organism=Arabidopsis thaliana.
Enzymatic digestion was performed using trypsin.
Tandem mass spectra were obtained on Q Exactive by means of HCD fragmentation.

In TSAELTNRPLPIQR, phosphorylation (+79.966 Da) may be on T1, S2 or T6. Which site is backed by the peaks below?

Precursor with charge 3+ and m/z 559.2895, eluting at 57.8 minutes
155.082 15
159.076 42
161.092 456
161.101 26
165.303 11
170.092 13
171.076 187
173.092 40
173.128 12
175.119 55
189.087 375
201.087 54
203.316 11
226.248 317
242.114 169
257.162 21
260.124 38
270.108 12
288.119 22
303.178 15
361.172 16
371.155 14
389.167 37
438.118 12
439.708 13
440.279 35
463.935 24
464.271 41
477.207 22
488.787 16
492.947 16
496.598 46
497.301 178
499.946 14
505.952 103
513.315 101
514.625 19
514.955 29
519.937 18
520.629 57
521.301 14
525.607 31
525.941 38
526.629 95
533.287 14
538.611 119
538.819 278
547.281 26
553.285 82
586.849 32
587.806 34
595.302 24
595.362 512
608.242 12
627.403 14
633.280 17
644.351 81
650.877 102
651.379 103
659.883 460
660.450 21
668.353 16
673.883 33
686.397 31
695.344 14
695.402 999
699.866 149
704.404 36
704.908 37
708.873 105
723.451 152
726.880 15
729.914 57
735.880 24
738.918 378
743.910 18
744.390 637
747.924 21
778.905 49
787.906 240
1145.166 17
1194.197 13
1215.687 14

Result: site T6, TSAELT[Phospho]NRPLPIQR. The fragment evidence, b2 at 189.087, y11++ at 708.873 and y12++ at 744.390, agrees with T6 but not with S2. The signal assigned to b2 at 189.087, y12++ at 744.390 and y13++ at 787.906 is compatible with T6 and not with T1.

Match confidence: firm
What each peak is: y12-H3PO4++ = 695.402; y12++ = 744.390; y10-H3PO4++ = 595.362; y11-H3PO4++ = 659.883; a2 = 161.092; y13-H3PO4++ = 738.918; b2 = 189.087; y9-H3PO4++ = 538.819; y13++ = 787.906; b2-H2O = 171.076; y8++ = 497.301; b3-H2O = 242.114; y6 = 723.451; y11-H2O++ = 699.866; y11++ = 708.873; y4 = 513.315; precursor-H3PO4+++ = 526.629; precursor-H2O+++ = 553.285; y10++ = 644.351; y1 = 175.119; AE internal = 201.087; y13-H2O++ = 778.905; y12+++ = 496.598; SA internal = 159.076; AE-CO internal = 173.092; y13+++ isotope = 525.941; b3 = 260.124; b4 = 389.167; y7++ = 440.279; y9++ = 587.806; y13+++ = 525.607; y12-NH3++ = 735.880; SAE internal = 288.119; b8++ = 477.207; y4++ = 257.162; y8-NH3++ = 488.787; a4 = 361.172; y2 = 303.178; b10-H3PO4++ = 533.287; b4-H2O = 371.155; SAE-H2O internal = 270.108